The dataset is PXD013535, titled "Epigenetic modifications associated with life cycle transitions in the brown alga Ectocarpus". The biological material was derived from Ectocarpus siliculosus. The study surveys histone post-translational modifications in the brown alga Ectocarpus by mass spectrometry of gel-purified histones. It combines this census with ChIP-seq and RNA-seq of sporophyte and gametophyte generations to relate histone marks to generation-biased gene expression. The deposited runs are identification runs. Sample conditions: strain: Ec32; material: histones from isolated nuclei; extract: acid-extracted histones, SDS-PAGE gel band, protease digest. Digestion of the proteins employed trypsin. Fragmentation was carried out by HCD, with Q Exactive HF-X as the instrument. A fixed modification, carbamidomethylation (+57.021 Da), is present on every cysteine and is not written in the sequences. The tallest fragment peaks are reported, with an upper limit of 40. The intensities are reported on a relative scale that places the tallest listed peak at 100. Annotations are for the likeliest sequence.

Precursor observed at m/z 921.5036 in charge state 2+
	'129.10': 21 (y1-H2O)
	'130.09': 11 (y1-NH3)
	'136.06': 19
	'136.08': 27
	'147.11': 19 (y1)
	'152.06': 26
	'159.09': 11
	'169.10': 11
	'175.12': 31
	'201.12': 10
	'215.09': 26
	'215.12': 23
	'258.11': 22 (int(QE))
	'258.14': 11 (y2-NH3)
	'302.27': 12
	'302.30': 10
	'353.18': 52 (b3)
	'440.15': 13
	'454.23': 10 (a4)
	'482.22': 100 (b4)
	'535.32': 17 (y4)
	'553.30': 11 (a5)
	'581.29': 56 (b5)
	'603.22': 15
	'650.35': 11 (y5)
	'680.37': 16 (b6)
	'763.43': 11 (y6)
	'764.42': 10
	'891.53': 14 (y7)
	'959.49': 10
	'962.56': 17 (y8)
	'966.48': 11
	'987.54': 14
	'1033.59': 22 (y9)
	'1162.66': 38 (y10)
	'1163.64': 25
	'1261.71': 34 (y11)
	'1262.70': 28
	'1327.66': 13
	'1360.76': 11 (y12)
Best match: [-17.0265]-QLQEVVEAAKLDLFQK, very strong
Monoisotopic mass: 1840.9935 Da | Error: -0.4 ppm | Explained intensity: 59% | Cleavages seen: 11 of 15 | Source protein: peptidylprolyl isomerase (CYN, D8LET7) | Position in protein: 124-139 | Taxon: Ectocarpus siliculosus | Residues the ladder does not order: Q1-Q3, L13-Q15